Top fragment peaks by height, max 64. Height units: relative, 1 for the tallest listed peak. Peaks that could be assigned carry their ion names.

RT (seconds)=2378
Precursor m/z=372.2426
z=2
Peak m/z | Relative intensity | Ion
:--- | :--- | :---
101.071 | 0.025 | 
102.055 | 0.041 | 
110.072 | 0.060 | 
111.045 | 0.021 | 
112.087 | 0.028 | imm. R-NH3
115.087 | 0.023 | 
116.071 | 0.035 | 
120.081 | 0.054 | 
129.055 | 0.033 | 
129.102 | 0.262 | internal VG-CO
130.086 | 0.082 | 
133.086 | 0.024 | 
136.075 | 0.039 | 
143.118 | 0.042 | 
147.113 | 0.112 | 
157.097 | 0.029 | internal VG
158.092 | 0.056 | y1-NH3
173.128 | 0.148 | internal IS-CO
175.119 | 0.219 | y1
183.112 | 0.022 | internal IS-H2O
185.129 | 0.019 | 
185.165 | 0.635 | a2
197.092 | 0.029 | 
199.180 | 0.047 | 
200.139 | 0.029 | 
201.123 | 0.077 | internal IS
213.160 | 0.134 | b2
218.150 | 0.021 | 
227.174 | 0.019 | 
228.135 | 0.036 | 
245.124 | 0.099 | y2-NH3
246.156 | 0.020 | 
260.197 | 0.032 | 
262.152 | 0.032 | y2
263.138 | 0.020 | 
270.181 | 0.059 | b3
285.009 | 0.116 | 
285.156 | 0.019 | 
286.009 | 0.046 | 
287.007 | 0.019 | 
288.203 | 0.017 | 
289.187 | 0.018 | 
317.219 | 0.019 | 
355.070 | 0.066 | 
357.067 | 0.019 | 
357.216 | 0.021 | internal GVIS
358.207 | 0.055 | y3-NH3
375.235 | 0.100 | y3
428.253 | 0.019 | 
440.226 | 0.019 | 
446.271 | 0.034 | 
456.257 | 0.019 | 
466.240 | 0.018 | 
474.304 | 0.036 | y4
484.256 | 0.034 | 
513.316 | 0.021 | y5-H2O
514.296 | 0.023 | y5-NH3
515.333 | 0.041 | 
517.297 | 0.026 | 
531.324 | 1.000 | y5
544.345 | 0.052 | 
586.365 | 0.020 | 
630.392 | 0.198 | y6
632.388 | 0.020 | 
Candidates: {"LVGVISR": "strong"}
Modified residues: none
Theoretical neutral mass: 742.4701 Da
Explained intensity: 68%
Measured neutral mass: 742.471 Da

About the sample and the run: The sample under study is from Chlorella vulgaris. The study compares protein extraction from the green alga Chlorella vulgaris by classical microwave treatment and by a self-developed spark discharge (plasma), and looks at protein modifications to judge which method is gentler. Proteins were recovered from the supernatant and the pellet, processed either directly after treatment or after 2 h incubation on ice. Sample details: material: whole cells; treatment: spark discharge; extract: pellet; time: directly processed. Enzyme used for proteolysis: trypsin. Which instrument and fragmentation? Q Exactive and HCD.